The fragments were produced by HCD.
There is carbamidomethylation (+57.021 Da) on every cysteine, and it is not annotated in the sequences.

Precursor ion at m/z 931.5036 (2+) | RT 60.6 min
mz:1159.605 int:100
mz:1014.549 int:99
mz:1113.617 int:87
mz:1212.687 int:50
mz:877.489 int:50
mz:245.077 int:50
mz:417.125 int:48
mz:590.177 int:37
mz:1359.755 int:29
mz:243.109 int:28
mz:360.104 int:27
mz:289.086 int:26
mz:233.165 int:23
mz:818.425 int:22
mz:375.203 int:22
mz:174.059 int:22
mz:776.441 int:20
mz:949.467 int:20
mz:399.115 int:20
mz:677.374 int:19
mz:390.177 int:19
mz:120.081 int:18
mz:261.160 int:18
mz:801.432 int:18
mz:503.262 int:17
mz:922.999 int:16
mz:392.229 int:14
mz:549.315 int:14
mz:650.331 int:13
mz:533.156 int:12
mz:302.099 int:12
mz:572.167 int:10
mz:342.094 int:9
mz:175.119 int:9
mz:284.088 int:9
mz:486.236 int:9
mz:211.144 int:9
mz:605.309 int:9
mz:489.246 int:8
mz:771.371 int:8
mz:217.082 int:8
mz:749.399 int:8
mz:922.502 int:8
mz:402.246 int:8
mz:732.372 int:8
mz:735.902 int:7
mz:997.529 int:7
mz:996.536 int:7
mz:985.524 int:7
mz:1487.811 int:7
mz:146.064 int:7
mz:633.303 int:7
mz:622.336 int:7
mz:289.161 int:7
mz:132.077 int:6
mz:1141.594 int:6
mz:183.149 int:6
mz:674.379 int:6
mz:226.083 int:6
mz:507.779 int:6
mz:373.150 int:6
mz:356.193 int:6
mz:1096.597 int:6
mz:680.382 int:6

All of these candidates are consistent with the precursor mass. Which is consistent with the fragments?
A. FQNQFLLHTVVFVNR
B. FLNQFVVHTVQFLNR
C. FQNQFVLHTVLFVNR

Option B, FLNQFVVHTVQFLNR.

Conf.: 99%
Fragment ions: y8 = 1014.549 | y9 = 1113.617 | y10 = 1212.687 | y7 = 877.489 | y11 = 1359.755 | int. NQ = 243.109 | a2 = 233.165 | b3 = 375.203 | y6 = 776.441 | y5 = 677.374 | int. NQF = 390.177 | imm(F) = 120.081 | b2 = 261.160 | y13(2+) = 801.432 | b4 = 503.262 | precursor-NH3(2+) = 922.999 | y4 = 549.315 | b5 = 650.331 | y1 = 175.119 | b4-NH3 = 486.236 | int. NQFV = 489.246 | b6 = 749.399 | precursor-H2O(2+) = 922.502 | y3 = 402.246 | b6-NH3 = 732.372 | y12-NH3(2+) = 735.902 | y8-NH3 = 997.529 | y8-H2O = 996.536 | b8 = 985.524 | y12 = 1487.811 | b5-NH3 = 633.303 | a5 = 622.336 | y2 = 289.161 | y8(2+) = 507.779 | int. LNQ = 356.193 | y9-NH3 = 1096.597 | y11(2+) = 680.382